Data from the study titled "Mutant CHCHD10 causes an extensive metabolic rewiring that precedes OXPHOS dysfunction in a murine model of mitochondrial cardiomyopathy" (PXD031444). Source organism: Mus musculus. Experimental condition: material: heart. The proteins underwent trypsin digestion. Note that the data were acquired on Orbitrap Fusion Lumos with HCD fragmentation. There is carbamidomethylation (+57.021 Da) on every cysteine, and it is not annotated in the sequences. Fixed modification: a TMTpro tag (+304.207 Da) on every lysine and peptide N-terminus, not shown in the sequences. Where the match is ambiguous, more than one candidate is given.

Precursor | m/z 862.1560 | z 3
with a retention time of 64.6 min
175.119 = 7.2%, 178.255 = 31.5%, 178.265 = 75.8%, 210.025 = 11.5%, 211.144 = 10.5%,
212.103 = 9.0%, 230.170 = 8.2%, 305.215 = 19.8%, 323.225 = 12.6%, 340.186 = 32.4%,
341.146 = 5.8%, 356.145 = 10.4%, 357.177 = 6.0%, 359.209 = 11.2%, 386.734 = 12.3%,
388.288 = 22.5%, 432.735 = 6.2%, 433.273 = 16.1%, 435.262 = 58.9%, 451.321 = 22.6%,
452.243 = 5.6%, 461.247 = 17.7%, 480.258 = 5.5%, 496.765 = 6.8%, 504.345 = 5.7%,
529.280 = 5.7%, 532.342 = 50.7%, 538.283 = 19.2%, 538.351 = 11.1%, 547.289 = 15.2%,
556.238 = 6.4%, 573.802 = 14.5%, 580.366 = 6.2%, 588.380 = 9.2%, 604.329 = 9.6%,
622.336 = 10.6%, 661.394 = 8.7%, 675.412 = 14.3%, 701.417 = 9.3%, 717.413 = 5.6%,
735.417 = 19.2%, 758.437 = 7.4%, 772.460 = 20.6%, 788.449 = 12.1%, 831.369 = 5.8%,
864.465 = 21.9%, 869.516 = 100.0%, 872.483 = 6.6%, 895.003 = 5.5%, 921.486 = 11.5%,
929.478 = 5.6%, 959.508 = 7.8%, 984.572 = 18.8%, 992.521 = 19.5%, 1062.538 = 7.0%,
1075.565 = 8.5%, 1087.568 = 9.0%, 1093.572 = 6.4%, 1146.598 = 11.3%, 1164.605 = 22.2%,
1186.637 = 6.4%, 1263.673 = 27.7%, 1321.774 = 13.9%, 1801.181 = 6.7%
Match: ETSLEGATAVPLEIPPSHK
How sure: almost certain
Mods: only the fixed ones
Formula: C103[13C]14H192N24[15N]4O36
Monoisotopic mass: 2583.4405 Da
Mass error: +2.2 ppm
Intensity explained: 50%
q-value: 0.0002
Protein's organism: Mus musculus
Fragment annotation: y(1) at 451.321, y(2) at 588.380, y(3) at 675.412, y(4) at 772.460, y(4)^2 at 386.734, y(5) at 869.516, y(5)^2 at 435.262, y(9) at 1321.774, y(9)^2 at 661.394, b(3) at 622.336, b(4) at 735.417, b(5) at 864.465, b(6) at 921.486, b(7) at 992.521, b(8) at 1093.572, b(9) at 1164.605, b(10) at 1263.673, y(12)-NH3^2 at 788.449, b(3)-H2O at 604.329, b(4)-H2O at 717.413, b(8)-H2O at 1075.565, b(9)-H2O at 1146.598, PL internal at 211.144, PLE internal at 340.186, whole tag at 305.215
Probable co-eluting peptide: QVPEGGSQVQEVLEDQKPVSYSK, 4+, precursor 861.73. Ions: b(2) at 532.342, y(2) at 538.351, y(3) at 701.417, b(4) at 758.437, b(6) at 872.483, b(7) at 959.508, y(6) at 984.572, b(8) at 1087.568, b(9) at 1186.637